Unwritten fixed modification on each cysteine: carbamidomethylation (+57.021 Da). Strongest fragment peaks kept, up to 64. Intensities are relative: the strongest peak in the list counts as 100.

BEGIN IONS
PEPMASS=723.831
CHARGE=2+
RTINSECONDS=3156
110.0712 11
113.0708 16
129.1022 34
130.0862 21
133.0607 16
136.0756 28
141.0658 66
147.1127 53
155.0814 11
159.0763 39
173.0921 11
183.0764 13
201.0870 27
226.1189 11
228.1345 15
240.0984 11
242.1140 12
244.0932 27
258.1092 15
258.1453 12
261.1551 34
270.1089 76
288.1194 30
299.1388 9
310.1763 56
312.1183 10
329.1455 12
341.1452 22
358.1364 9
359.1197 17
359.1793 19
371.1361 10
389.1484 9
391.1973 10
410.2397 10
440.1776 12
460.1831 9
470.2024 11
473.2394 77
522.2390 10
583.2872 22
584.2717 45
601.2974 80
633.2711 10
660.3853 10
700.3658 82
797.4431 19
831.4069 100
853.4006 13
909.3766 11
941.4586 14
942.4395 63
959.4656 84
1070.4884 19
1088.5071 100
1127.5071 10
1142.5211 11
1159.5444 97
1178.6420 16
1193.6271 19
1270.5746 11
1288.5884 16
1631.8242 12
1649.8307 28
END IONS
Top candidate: GTEAEQMVQYYK
Estimated probability: 99%
Close rivals: n/a
Modified residues: none
Molecular formula: C63H95N15O22S
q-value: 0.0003
Neutral mass: 1445.647 Da
Order not shown by the fragments: G1-T2
Annotation:
129.1022,y1-H2O
130.0862,y1-NH3
136.0756,imm(Y)
141.0658,b2-H2O
147.1127,y1
159.0763,b2
173.0921,internal EA-CO
183.0764,internal EA-H2O
201.0870,internal EA
228.1345,internal VQ
240.0984,internal EQ-H2O
258.1092,internal EQ
270.1089,b3-H2O
288.1194,b3
310.1763,y2
329.1455,internal AEQ
341.1452,b4-H2O
371.1361,internal EQM-H2O
389.1484,internal EQM
391.1973,internal VQY
460.1831,internal AEQM
473.2394,y3
522.2390,internal MVQY
583.2872,y4-H2O
584.2717,y4-NH3
601.2974,y4
700.3658,y5
831.4069,y6
942.4395,y7-NH3
959.4656,y7
1070.4884,y8-H2O
1088.5071,y8
1142.5211,y9-NH3
1159.5444,y9
1270.5746,y10-H2O
1288.5884,y10

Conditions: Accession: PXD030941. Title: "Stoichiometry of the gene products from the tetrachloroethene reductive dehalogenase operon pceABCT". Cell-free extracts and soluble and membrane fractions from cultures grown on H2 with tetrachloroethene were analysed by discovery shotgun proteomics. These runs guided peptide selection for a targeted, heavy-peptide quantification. Protein cleavage by trypsin. Note that the instrument was Orbitrap Exploris 480.